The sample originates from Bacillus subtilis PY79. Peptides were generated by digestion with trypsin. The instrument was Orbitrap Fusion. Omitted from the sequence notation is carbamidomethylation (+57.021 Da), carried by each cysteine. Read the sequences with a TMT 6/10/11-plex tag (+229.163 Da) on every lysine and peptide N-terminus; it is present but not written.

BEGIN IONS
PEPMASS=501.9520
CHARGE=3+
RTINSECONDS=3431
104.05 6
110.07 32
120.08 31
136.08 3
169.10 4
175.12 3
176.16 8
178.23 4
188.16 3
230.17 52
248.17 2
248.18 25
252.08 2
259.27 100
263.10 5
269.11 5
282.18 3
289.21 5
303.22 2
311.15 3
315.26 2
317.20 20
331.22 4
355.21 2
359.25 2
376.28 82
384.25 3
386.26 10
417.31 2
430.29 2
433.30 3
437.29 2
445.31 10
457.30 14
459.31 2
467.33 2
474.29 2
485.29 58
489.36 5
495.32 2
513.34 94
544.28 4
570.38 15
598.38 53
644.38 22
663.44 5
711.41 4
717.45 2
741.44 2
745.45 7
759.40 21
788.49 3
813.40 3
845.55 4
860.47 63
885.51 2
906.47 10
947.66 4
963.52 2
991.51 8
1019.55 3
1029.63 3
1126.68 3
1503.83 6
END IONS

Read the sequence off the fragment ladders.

Precursor m/z 501.9520, charge 3+, neutral mass 1502.834 Da.

Beginning at water plus a proton (19.018), read the y ions from the C-terminus:
y1 376.28: +357.26 = K(+229.16)
y2 513.34: +137.06 = H
y3 644.38: +131.04 = M
y4 759.40: +115.02 = D
y5 906.47: +147.07 = F
y6 1019.55: +113.08 = L/I
Between the last y ion and the whole peptide (MH+): 484.29 = a stretch of undetermined residues

Stepping through the b ions from the N-terminus, beginning from a proton (1.007):
b1 317.20: +316.19 = S with the terminal +229.16
b3 485.29: +168.09 = a gap that could be A + P
b4 598.38: +113.09 = L/I
b5 745.45: +147.07 = F
b6 860.47: +115.02 = D
b7 991.51: +131.04 = M
The last b ion falls 494.32 short of MH+ minus water, which corresponds to a gap that could be H + K(+229.16)

So far the sequence reads S[168.09]LFDMHK, with masses in place of the unread parts. Read L as L or I.

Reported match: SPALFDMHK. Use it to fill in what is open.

The gap of 168.09 is PA, calculated 168.090.
Peptide mass: 1502.832 Da (calculated).

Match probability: 99%
Assignments: 104.05 (immonium M); 110.07 (immonium H); 120.08 (immonium F); 169.10 (int(PA)); 230.17 (tag ion); 263.10 (int(FD)); 269.11 (int(MH)); 282.18 (int(PAL)); 289.21 (a1); 317.20 (b1); 359.25 (y1-NH3); 376.28 (y1); 386.26 (a2); 457.30 (a3); 485.29 (b3); 495.32 (y2-H2O); 513.34 (y2); 544.28 (int(PALFD)); 570.38 (a4); 598.38 (b4); 644.38 (y3); 717.45 (a5); 745.45 (b5); 759.40 (y4); 860.47 (b6); 906.47 (y5); 963.52 (a7); 991.51 (b7); 1019.55 (y6)